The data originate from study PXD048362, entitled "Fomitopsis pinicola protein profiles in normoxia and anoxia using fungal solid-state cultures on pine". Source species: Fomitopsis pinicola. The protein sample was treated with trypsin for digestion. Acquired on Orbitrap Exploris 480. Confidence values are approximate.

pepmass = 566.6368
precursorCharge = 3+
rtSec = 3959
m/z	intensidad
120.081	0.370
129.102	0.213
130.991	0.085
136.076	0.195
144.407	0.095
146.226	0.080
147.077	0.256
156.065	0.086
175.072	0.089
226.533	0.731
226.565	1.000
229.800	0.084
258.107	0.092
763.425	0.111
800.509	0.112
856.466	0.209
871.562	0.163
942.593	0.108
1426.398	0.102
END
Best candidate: SSTSEYTAAIIDKLAK - probable
Formula: C74H124N18O27; Monoisotopic mass: 1696.8883 Da; Explained intensity: 29%; Cleavages seen: 4 of 15; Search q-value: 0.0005; Order not shown by the fragments: T3-T7, I10-K16
Labelled peaks: 129.102 -> y1-H2O, 136.076 -> Imm-Y, 147.077 -> a2, 175.072 -> b2, 258.107 -> b3-H2O, 800.509 -> y7, 871.562 -> y8, 942.593 -> y9